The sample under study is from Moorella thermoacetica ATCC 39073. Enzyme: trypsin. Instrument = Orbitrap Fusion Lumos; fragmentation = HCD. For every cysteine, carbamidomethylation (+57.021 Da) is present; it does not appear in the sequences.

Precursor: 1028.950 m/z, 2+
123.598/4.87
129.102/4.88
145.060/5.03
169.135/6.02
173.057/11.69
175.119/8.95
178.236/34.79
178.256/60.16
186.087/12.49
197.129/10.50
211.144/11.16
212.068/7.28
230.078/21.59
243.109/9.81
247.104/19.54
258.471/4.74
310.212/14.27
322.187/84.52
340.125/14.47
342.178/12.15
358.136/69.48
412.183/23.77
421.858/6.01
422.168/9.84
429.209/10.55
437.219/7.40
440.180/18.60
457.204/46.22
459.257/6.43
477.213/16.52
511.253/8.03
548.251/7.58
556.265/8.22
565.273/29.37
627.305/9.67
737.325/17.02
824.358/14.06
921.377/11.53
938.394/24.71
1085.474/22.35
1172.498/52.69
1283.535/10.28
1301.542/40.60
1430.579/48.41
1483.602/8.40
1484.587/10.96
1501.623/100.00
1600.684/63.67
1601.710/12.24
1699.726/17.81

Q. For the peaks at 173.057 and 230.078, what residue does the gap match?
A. Taking the difference yields 57.021, in agreement with glycine (G), residue mass 57.021.

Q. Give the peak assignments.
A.
a2	145.060
b2	173.057
y1	175.119
internal-GQ	186.087
b3-H2O	212.068
b3	230.078
internal-GGQ	243.109
y2	322.187
b4-H2O	340.125
internal-GGQV	342.178
b4	358.136
a5	429.209
y3	437.219
b5-NH3	440.180
b5	457.204
y4-NH3	548.251
b6	556.265
y4	565.273
b7	627.305
y6	737.325
y7	824.358
y8-NH3	921.377
y8	938.394
y9	1085.474
y10	1172.498
y11-H2O	1283.535
y11	1301.542
y12	1430.579
y13-H2O	1483.602
y13-NH3	1484.587
y13	1501.623
y14	1600.684
y15	1699.726

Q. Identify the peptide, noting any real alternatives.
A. DGGQVVAEESFNSGDQDFR
Assignment confidence: 0.99

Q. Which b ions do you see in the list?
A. b2, b3, b4, b5, b6 and b7.

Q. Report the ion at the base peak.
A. That's y13 at m/z 1501.623, in other words the last 13 residues (AEESFNSGDQDFR), charge 1+.

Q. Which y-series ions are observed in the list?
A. y1, y2, y3, y4, y6, y7, y8, y9, y10, y11, y12, y13, y14 and y15.

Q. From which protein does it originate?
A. Amino acid/amide ABC transporter substrate-binding protein, HAAT family (Moth_2502, Q2RFK5), residues 212 to 230 (other genes whose proteins hold it: 2).